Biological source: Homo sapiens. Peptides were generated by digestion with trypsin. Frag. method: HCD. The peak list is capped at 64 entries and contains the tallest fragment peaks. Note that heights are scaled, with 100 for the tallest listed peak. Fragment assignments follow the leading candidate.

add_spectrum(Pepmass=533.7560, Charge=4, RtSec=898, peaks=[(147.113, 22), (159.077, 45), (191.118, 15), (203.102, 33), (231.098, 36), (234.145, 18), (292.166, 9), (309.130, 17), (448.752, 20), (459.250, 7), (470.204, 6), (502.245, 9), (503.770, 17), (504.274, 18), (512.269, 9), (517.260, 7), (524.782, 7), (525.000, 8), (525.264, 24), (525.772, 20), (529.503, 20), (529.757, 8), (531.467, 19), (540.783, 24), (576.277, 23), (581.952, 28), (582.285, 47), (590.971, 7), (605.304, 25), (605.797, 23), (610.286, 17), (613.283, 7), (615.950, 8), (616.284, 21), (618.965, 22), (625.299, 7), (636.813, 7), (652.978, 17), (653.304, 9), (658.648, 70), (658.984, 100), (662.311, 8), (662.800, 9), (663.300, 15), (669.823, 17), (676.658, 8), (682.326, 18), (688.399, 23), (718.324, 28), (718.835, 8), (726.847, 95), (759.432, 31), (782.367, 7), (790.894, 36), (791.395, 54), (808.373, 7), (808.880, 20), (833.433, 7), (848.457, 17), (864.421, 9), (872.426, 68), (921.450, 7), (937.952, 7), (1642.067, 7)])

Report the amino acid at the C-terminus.
K = lysine.

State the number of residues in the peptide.
It has 17 residues.

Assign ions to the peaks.
y1 +K: 147.113
y7 2+: 459.250
y8 2+ +Y: 540.783
y9 2+ +E: 605.304
y10 2+ +E: 669.823
y11 2+ +N: 726.847
y12 2+ +K: 790.894
y13 2+ +Y: 872.426
y13 3+: 581.952
y15 3+ +TE: 658.648
y16 3+ +A: 682.326
b2 +SA: 159.077
b6-H2O: 662.311
b6-NH3: 663.300
prec-NH3 4+: 529.503
prec-NH3 4+ isotope: 529.757
y13 3+ isotope: 582.285
y15 3+ isotope: 658.984
y12 2+ isotope: 791.395

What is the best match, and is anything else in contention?
SATEYKNEEYQRSERNK
Confidence: 99%